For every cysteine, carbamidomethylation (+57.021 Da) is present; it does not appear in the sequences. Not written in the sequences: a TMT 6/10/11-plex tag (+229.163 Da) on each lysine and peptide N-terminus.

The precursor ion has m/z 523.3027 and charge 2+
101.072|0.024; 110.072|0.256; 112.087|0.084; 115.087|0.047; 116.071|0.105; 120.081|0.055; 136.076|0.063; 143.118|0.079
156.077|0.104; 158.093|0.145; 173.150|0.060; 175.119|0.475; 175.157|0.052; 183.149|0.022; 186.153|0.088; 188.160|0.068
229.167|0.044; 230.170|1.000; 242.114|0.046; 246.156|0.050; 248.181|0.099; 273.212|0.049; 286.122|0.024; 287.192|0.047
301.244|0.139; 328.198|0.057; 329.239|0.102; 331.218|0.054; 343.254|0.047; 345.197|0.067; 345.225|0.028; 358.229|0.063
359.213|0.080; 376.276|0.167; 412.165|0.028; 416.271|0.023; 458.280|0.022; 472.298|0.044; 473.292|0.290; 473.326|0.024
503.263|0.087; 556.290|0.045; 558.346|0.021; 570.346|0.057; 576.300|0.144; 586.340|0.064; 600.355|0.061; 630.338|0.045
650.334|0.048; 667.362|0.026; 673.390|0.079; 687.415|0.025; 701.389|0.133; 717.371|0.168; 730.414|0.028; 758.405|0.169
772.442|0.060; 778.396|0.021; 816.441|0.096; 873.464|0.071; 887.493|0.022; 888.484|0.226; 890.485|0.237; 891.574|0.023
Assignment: VSGPMGIR (confidence 0.99)
Modified residues: only the fixed ones; Monoisotopic mass: 1044.5953 Da; Explained intensity: 50%; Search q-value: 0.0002; Protein: Piwi-like protein 1 (piwil1, Q8UVX0); Residues: 515-522; Taxon: Danio rerio; Order taken from the database: none
Ions assigned:
  112.087 imm. R-17
  158.093 y1-17
  175.119 y1
  230.170 whole tag
  242.114 SGP internal
  286.122 GPM internal
  301.244 a1
  328.198 y3-17
  329.239 b1
  345.225 y3
  416.271 b2
  473.292 b3
  556.290 y5-17
  570.346 b4
  630.338 y6
  673.390 a5
  701.389 b5
  717.371 y7
  730.414 a6
  758.405 b6

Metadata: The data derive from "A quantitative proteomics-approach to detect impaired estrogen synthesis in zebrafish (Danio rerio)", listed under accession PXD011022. The material is from Danio rerio. Conditions of this sample: material: testis; time: 21 days exposure. Proteolytic enzyme: trypsin. The peptides were measured on Q Exactive.